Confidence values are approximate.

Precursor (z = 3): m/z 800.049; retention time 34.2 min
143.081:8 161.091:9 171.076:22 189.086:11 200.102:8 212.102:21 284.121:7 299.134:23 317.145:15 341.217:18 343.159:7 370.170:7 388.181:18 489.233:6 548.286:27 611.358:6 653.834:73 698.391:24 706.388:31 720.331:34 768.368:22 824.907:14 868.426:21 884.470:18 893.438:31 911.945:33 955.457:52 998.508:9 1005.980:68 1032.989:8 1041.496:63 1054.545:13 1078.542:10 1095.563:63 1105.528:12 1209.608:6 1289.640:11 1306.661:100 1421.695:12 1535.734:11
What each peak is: y3 at 341.217, y5 at 611.358, y6 at 698.391, y7 at 884.470, y8 at 998.508, y9 at 1095.563, y9++ at 548.286, y10 at 1209.608, y11 at 1306.661, y11++ at 653.834, y12 at 1421.695, y13 at 1535.734, y13++ at 768.368, y14++ at 824.907, y15++ at 868.426, y16++ at 911.945, y17++ at 955.457, y18++ at 1005.980, y19++ at 1041.496, y20++ at 1105.528, b2 at 189.086, b3 at 317.145, b4 at 388.181, b5 at 489.233, y9-NH3 at 1078.542, y11-NH3 at 1289.640, y19-NH3++ at 1032.989, b2-H2O at 171.076, b3-H2O at 299.134, b4-H2O at 370.170, a2 at 161.091, internal QA at 200.102, internal PN at 212.102, internal LND at 343.159
Proposed peptide: STQATSSSLNDPNPNWSNRPPK, very strong
Modifications: none
Elemental formula: C100H156N32O37
Calculated mass: 2397.1309 Da
Cleavages seen: 17 of 21
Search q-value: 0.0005
Termini: one end was not made by the enzyme

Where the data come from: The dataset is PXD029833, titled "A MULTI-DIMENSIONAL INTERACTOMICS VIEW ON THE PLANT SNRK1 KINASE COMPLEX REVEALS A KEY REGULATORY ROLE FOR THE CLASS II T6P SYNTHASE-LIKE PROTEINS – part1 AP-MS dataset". Derived from Arabidopsis thaliana. enzyme=trypsin.